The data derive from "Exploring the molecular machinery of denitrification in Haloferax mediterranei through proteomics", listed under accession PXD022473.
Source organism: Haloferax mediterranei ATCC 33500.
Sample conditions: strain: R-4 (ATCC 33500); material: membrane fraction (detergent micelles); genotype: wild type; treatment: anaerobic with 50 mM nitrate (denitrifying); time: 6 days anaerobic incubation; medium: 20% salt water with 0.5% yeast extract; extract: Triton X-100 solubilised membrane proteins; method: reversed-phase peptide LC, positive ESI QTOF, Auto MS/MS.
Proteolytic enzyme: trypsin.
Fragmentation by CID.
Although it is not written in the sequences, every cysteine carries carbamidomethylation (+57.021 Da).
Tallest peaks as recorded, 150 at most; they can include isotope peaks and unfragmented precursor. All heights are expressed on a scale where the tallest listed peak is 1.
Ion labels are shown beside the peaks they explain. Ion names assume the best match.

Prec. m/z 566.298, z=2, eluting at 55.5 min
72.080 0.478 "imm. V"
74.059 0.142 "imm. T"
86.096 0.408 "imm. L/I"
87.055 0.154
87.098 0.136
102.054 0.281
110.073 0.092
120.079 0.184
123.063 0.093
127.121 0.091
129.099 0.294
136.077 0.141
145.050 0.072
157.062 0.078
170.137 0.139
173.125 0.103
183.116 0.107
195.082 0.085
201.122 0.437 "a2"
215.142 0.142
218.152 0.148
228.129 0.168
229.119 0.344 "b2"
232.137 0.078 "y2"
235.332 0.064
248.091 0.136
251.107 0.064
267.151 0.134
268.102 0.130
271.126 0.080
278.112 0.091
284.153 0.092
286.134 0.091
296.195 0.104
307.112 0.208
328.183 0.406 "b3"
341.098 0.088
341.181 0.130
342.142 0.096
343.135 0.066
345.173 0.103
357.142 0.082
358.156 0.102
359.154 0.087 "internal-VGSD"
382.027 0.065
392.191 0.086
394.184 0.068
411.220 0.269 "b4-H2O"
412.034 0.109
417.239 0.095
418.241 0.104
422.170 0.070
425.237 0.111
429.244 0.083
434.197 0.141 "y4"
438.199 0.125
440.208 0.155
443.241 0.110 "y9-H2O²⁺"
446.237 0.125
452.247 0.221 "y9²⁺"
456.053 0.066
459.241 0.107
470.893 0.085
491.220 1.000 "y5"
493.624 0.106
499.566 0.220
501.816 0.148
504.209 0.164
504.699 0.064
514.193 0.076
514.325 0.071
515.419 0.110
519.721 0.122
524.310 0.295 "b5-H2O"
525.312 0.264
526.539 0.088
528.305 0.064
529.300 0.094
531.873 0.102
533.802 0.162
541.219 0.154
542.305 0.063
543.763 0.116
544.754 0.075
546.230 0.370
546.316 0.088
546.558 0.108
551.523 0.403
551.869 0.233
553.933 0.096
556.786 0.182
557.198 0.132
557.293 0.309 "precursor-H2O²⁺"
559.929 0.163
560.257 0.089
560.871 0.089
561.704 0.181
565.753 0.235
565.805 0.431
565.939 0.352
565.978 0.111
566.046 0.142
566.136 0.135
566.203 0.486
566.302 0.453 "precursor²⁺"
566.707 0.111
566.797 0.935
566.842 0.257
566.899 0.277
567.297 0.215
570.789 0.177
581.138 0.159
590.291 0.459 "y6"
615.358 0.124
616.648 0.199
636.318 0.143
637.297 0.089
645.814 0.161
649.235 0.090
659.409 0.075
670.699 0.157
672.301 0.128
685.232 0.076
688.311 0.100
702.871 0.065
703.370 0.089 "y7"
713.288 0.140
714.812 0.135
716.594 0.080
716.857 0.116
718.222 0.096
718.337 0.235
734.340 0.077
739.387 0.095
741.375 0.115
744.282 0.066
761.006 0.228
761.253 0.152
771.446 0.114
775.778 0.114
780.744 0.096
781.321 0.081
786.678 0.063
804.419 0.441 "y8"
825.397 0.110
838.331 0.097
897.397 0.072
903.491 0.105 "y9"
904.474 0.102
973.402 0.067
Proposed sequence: DIVTLVGSDGR [90%]
Modifications: none | Elemental formula: C47H82N14O18 | Matched intensity: 26% | From protein: histidine kinase (HFX_1895, I3R5T2) | Position in protein: 254-264 | Observed mass: 1130.581 Da